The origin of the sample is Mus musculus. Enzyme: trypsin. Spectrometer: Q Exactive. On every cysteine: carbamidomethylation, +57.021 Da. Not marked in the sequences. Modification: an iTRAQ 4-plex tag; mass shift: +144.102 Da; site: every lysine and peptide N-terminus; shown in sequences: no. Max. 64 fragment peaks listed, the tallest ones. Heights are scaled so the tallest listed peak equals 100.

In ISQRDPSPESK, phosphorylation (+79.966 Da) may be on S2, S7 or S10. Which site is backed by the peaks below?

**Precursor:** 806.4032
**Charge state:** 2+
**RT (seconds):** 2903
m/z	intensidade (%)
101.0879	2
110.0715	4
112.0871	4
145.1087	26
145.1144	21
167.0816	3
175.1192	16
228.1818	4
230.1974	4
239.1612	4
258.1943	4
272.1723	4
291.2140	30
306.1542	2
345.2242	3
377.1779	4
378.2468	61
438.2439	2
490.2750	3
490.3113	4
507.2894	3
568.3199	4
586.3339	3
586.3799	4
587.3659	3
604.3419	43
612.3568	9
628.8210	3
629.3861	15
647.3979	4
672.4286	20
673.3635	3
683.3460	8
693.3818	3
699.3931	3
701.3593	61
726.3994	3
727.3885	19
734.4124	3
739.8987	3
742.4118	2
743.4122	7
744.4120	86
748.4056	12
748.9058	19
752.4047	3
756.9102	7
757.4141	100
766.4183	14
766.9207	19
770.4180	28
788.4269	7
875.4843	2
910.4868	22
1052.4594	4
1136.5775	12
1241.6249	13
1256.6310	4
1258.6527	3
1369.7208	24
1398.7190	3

S7 fits y2 at 378.2468, y3 at 507.2894 and y4 at 604.3419; the alternative, S10, fails to. The observation of b2 at 345.2242, b4 at 629.3861 and b5 at 744.4120 is consistent with S7 and inconsistent with S2. The modification is assigned to S7: ISQRDPS[Phospho]PESK.

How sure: near certain, 99%
Fragment matches:
imm R-17: 112.0871
whole tag: 145.1087
a1: 230.1974
b1: 258.1943
y1: 291.2140
b2: 345.2242
y2: 378.2468
y3: 507.2894
y4-18: 586.3339
y4: 604.3419
b4-17: 612.3568
y10-98^2: 628.8210
b4: 629.3861
y5-98: 673.3635
b5-18: 726.3994
b5-17: 727.3885
b5: 744.4120
prec-98^2: 757.4141
y6-98: 770.4180
b7-98: 910.4868
b9-98: 1136.5775
y10-98: 1256.6310